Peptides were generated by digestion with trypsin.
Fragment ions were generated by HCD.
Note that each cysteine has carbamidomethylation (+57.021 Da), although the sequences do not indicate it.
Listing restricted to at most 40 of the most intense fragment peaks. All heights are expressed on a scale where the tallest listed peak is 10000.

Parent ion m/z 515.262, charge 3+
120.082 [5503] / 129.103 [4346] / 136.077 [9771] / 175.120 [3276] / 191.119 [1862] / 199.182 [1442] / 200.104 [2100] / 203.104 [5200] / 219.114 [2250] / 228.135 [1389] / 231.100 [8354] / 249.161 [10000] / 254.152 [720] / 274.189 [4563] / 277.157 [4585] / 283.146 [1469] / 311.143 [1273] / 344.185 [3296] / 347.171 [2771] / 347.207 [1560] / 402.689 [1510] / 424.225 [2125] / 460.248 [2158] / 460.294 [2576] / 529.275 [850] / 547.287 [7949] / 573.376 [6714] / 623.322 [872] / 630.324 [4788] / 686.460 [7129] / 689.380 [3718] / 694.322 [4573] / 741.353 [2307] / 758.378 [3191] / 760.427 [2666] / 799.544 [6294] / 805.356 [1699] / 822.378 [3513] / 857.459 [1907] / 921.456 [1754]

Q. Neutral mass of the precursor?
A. A neutral mass of 1542.764 Da follows from (m/z − 1.00728) × 3.

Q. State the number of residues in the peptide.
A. Length: 13 residues.

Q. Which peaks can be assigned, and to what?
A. 120.082 = imm(F) | 136.077 = imm(Y) | 175.120 = y1 | 191.119 = internal-FA-CO | 200.104 = internal-AQ | 219.114 = internal-FA | 228.135 = internal-QV | 249.161 = a2 | 274.189 = y2 | 277.157 = b2 | 283.146 = internal-YF-CO | 311.143 = internal-YF | 347.171 = internal-FAQ | 402.689 = y7-H2O++ | 424.225 = b3 | 529.275 = y5-H2O | 547.287 = y5 | 623.322 = b5 | 630.324 = y6-CH4SO | 694.322 = y6 | 758.378 = y7-CH4SO | 805.356 = y7-NH3 | 822.378 = y7 | 921.456 = y8

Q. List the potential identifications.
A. LYFAQVQM(+15.99)SGEVR
Match confidence: 99%

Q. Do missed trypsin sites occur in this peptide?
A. No site was missed.

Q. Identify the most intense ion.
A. Peak at m/z 249.161, assigned a2: the first 2 residues (LY), charge 1+, minus CO.

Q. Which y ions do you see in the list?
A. y1, y2, y5, y6, y7 and y8.

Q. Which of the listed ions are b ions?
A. b2, b3 and b5.